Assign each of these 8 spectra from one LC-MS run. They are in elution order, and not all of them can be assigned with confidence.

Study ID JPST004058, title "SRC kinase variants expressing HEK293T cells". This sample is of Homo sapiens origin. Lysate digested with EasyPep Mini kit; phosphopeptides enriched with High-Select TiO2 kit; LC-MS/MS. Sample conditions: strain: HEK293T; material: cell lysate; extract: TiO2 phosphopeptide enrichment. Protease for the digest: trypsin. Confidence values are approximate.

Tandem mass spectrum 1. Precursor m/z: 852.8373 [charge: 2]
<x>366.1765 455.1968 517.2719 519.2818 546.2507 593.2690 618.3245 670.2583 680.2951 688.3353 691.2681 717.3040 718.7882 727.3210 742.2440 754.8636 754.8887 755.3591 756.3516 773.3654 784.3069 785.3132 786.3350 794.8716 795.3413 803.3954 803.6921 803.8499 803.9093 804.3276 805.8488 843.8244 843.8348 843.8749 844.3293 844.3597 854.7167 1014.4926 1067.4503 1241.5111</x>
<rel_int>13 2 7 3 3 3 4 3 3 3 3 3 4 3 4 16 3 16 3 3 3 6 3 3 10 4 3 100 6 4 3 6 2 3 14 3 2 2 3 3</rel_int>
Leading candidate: HEVSAS(+79.97)TQS(+79.97)TPASSR - 40%; or HEVS(+79.97)ASTQS(+79.97)TPASSR - 30%; or HEVSAST(+79.97)QS(+79.97)TPASSR - 5%
Fragment ions (first sequence): y5 (517.2719) | y6 (618.3245) | y7 (785.3132) | y12 2+ (670.2583) | y14 2+ (784.3069) | b3 (366.1765) | y12-H3PO4 (1241.5111) | b6-H3PO4 (593.2690) | precursor-H3PO4 2+ (803.8499) | precursor-H2O 2+ (843.8348) | precursor-NH3 2+ (844.3293)

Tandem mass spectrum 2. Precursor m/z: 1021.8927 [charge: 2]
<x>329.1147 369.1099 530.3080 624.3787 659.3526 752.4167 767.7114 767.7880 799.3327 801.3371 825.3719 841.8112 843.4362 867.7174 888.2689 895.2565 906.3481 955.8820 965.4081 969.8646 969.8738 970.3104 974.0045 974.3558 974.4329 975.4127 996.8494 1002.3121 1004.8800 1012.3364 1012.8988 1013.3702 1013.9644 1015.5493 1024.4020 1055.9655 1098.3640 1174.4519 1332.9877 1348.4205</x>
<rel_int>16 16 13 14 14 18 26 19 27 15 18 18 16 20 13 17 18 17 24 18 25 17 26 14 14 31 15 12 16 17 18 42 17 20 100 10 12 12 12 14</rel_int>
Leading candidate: ESDSAEGDEAES(+79.97)PEQQVR - 30%; or ESDS(+79.97)AEGDEAESPEQQVR - 20%; or ES(+79.97)DSAEGDEAESPEQQVR - 10%
Fragment ions (first sequence): y4 (530.3080) | y5 (659.3526) | precursor-H2O 2+ (1012.8988) | precursor-NH3 2+ (1013.3702)

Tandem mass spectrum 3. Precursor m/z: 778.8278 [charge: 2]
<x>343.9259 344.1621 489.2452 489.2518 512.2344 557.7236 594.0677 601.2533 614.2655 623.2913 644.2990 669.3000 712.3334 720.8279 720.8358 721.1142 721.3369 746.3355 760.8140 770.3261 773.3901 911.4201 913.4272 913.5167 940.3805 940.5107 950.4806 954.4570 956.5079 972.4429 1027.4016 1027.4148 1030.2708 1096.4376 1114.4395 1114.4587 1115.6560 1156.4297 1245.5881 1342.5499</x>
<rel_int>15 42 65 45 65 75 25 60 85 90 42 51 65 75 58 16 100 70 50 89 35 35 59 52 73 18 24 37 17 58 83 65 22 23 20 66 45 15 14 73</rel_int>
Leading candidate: VDDLSSS(+79.97)PTSSPER - 70%; or VDDLSSSPTSS(+79.97)PER - 20%; or VDDLSSSPTS(+79.97)SPER - 5%
Species: Homo sapiens
Fragment ions (first sequence): y7 (773.3901) | y8 (940.3805) | y9 (1027.4148) | y10 (1114.4395) | y10 2+ (557.7236) | y11 2+ (614.2655) | y12 (1342.5499) | b11 (1156.4297) | y10-H2O (1096.4376) | b5-H2O (512.2344) | precursor-NH3 2+ (770.3261)

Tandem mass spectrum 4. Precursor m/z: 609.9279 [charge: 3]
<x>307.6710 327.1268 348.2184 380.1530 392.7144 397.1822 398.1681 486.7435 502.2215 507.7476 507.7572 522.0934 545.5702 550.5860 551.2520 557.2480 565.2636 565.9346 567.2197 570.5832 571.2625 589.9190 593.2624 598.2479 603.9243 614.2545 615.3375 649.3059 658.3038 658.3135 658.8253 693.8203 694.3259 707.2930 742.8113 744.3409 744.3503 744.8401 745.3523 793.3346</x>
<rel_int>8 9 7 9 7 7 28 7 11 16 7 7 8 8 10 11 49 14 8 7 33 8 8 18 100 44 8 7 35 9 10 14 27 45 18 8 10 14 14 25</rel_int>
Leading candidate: QNTAWDTETS(+79.97)PRGER - 80%; or QNTAWDT(+79.97)ETSPRGER - 10%; or QNTAWDTET(+79.97)SPRGER - 10%
Species: Homo sapiens
Fragment ions (first sequence): y5 2+ (307.6710) | y10 2+ (614.2545) | y11 2+ (707.2930) | y12 2+ (742.8113) | y13 2+ (793.3346) | y9-H3PO4 2+ (507.7476) | y10-H3PO4 2+ (565.2636) | y11-H3PO4 2+ (658.3038) | y12-H3PO4 2+ (693.8203) | y13-H3PO4 2+ (744.3503) | b3-NH3 (327.1268) | b4-H2O (397.1822) | b4-NH3 (398.1681) | precursor-H2O 3+ (603.9243)

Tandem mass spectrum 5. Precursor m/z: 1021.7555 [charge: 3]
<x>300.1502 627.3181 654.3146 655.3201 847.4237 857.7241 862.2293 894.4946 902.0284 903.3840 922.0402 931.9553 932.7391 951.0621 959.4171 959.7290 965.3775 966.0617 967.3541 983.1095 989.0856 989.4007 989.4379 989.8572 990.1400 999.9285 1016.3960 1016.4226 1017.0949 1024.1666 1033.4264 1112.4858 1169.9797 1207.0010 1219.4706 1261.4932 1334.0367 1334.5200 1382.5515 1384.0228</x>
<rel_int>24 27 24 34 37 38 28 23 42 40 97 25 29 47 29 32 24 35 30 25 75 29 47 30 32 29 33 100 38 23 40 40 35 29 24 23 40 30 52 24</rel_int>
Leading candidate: VAEPGAEATSSTGEES(+79.97)GS(+79.97)EHPPAVPMHNK - 15%; or VAEPGAEATSS(+79.97)TGEESGS(+79.97)EHPPAVPMHNK - 5%; or VAEPGAEATS(+79.97)STGEESGS(+79.97)EHPPAVPMHNK - 5%; or VAEPGAEATSS(+79.97)TGEES(+79.97)GSEHPPAVPMHNK - 5%
Fragment ions (first sequence): y25 2+ (1334.0367) | y26 2+ (1382.5515) | y26 3+ (922.0402) | b3 (300.1502) | b7 (654.3146) | b24 2+ (1219.4706) | y23-NH3 2+ (1261.4932) | precursor-H3PO4 3+ (989.0856)

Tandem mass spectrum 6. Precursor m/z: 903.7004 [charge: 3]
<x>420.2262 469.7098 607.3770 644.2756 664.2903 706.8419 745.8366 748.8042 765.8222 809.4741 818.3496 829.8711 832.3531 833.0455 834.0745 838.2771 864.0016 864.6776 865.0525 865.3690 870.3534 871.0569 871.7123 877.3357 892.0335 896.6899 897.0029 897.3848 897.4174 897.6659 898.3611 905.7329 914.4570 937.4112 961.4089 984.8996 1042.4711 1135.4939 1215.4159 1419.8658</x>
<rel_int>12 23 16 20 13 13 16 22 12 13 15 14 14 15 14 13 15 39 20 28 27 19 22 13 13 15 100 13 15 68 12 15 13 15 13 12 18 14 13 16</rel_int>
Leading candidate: ASSDGEGTMSRPASVDGS(+79.97)PVS(+79.97)PSTNR - 15%; or ASS(+79.97)DGEGTMSRPASVDGSPVS(+79.97)PSTNR - 10%; or AS(+79.97)SDGEGTMSRPASVDGSPVS(+79.97)PSTNR - 10%
Fragment ions (first sequence): y8 (937.4112) | b20 2+ (984.8996) | y8-H3PO4 2+ (420.2262) | b16-H2O 2+ (765.8222) | precursor-H3PO4 3+ (871.0569)

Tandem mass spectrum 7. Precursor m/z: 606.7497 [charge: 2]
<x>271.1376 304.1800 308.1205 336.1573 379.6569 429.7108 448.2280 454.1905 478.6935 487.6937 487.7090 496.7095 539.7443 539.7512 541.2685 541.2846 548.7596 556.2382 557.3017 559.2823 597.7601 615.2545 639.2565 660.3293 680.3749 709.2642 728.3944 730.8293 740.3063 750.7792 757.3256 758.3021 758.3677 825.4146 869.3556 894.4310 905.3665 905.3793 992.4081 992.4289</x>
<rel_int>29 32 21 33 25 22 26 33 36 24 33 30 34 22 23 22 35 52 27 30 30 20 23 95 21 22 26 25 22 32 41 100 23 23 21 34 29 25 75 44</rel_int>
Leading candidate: GYSFTTT(+79.97)AER - 45%; or GYSFTT(+79.97)TAER - 40%
Fragment ions (first sequence): y6 (758.3021) | y6 2+ (379.6569) | y7 (905.3793) | y8 (992.4081) | y8 2+ (496.7095) | b3 (308.1205) | b5 (556.2382) | y5-H3PO4 (559.2823) | y5-H2O (639.2565) | y6-H3PO4 (660.3293) | y6-H2O (740.3063) | y8-H3PO4 (894.4310) | y8-H2O 2+ (487.7090) | internal SFT (336.1573)

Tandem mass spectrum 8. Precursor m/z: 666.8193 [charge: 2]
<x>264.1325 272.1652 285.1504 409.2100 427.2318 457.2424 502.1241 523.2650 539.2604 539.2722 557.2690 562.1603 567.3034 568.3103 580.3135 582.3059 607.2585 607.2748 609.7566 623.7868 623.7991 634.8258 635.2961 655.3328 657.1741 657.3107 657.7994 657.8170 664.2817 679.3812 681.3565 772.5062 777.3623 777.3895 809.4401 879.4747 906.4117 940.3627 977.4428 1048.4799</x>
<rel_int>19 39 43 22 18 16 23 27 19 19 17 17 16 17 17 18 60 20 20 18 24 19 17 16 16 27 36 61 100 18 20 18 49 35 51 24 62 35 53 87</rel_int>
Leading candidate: NGLAAELGPAS(+79.97)PR - 99%
Monoisotopic mass: 1331.6235 Da
Error: +0.4 ppm
Cleavages seen: 6 of 12
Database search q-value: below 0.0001
Species: Homo sapiens
Fragment ions: y5 (607.2585) | y6 (664.2817) | y7 (777.3623) | y8 (906.4117) | y9 (977.4428) | y10 (1048.4799) | b3 (285.1504) | b5 (427.2318) | y7-H3PO4 (679.3812) | y9-H3PO4 (879.4747) | precursor-H2O 2+ (657.8170)